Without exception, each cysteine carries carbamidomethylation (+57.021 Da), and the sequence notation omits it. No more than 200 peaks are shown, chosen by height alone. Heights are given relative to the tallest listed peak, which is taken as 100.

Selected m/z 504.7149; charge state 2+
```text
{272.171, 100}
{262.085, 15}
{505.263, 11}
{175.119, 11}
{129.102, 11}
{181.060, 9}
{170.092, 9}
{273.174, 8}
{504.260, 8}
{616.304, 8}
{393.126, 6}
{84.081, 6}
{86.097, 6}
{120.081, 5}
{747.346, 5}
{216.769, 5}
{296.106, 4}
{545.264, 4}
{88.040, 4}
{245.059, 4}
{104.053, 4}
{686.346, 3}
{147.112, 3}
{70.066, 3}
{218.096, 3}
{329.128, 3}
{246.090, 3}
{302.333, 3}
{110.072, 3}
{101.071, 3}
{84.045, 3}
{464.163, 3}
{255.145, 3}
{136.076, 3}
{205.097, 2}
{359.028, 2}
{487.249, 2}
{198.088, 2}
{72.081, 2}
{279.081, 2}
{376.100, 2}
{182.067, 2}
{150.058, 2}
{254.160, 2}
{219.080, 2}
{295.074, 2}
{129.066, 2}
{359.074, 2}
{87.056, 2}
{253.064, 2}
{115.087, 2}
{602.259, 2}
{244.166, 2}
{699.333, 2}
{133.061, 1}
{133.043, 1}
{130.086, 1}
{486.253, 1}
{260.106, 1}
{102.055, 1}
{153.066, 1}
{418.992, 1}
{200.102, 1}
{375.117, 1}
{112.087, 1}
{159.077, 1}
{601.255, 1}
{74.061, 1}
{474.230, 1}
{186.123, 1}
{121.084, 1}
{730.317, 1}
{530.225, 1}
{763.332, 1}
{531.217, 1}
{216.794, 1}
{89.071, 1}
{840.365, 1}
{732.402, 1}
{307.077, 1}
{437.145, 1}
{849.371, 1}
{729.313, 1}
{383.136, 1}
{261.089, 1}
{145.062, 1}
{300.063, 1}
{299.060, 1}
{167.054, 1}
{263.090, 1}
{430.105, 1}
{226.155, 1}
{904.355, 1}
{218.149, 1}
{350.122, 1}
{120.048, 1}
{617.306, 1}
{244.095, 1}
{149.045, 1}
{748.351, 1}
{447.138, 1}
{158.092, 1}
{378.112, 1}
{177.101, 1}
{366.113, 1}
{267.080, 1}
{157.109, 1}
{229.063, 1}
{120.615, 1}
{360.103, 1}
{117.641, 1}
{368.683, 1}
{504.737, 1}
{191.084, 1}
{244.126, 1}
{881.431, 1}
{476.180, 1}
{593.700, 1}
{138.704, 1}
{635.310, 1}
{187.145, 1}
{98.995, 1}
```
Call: NM[Oxidation]MAASDPR, 99%
Formula: C38H65N13O15S2
Monoisotopic mass: 1007.4165 Da
Intensity explained: 53%
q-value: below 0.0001
Species: Giardia duodenalis
Observed mass: 1007.415 Da
Labelled peaks: imm. P at 70.066, a1 at 87.056, imm. D at 88.040, imm. M at 104.053, imm. R-NH3 at 112.087, y1-H2O at 157.109, y1-NH3 at 158.092, internal AS at 159.077, y1 at 175.119, b2-CH4SO at 198.088, b2-NH3 at 245.059, y2-H2O at 254.160, y2-NH3 at 255.145, b2 at 262.085, b2 M+1 at 263.090, y2 at 272.171, y2 M+1 at 273.174, internal M[Oxidation]M at 279.081, b3-CH4SO at 329.128, internal M[Oxidation]MA at 350.122, b3-H2O at 375.117, b3-NH3 at 376.100, b3 at 393.126, b4-NH3 at 447.138, b4 at 464.163, y4 at 474.230, y5 at 545.264, y6 at 616.304, y6 M+1 at 617.306, y7-NH3 at 730.317, y7 at 747.346, y7 M+1 at 748.351

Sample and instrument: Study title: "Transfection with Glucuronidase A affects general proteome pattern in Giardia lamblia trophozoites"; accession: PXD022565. Material from Giardia duodenalis assemblage B was analysed. Recorded for this sample: strain: WBC6; material: trophozoites; genotype: wild type (untransfected); medium: modified TYI-S-33. Proteolysis was carried out with trypsin. Data were collected with HCD fragmentation on Q Exactive HF.